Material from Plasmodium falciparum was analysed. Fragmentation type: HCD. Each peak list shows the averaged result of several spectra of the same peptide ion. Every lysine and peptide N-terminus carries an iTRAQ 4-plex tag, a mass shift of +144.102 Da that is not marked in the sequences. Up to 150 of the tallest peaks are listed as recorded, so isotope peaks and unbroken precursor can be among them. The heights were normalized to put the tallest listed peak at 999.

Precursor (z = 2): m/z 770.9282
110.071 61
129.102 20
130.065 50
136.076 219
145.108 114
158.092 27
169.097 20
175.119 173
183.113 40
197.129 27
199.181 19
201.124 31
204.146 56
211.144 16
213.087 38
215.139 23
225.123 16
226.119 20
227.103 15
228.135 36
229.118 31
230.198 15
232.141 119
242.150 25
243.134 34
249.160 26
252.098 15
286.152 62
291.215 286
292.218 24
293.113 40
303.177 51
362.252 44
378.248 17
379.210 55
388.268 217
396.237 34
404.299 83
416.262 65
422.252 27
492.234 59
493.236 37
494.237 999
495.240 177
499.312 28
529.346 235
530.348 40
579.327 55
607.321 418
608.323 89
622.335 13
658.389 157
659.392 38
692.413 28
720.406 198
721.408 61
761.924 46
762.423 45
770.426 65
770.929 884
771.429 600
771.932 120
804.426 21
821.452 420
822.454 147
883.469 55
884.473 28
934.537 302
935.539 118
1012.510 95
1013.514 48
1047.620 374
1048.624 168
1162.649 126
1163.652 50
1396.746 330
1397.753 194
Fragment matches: y1 (175.119) | y2 (303.177) | y3 (416.262) | y4 (529.346) | y5 (658.389) | y6 (821.452) | y7 (934.537) | y8 (1047.620) | y9 (1162.649) | b1 (232.141) | b2 (379.210) | b3 (494.237) | b4 (607.321) | b5 (720.406) | b6 (883.469) | b7 (1012.510) | y1-NH3 (158.092) | y2-NH3 (286.152) | y6-NH3 (804.426) | a1 (204.146) | a4 (579.327) | a5 (692.413) | precursor-H2O++ (761.924) | precursor++ (770.929) | DL-CO internal (201.124) | EL-CO internal (215.139) | EL-H2O internal (225.123) | DL internal (229.118) | IQ internal (242.150) | EL internal (243.134) | YE internal (293.113) | Y immonium (136.076) | intact tag (145.108) | b3 isotope (495.240) | y4 isotope (530.348) | b4 isotope (608.323) | y5 isotope (659.392) | b5 isotope (721.408) | precursor-H2O++ isotope (762.423) | precursor++ isotope (771.429) | precursor++ 2nd isotope (771.932) | y6 isotope (822.454) | b6 isotope (884.473) | y7 isotope (935.539) | b7 isotope (1013.514) | y8 isotope (1048.624) | y9 isotope (1163.652)
First choice: SFDLLYELIQR [0.99]
Calculated monoisotopic mass: 1539.8419 Da